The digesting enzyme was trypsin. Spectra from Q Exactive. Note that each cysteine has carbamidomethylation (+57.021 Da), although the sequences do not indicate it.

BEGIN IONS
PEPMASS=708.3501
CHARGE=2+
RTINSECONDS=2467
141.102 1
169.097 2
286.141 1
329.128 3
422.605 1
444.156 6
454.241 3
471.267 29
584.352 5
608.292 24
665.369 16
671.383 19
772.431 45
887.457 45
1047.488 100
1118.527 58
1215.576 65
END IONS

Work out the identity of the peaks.
471.267  y4
584.352  y5
671.383  y6
772.431  y7
887.457  y8
1047.488  y9
1118.527  y10
1215.576  y11
608.292  y11 2+
454.241  y4-NH3
141.102  internal PA-CO
169.097  internal PA
329.128  internal PAC
444.156  internal PACN(deam)

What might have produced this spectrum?
VTPACN(deam)TSLPAQR
Assignment confidence: 0.99

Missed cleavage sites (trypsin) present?
Zero missed sites.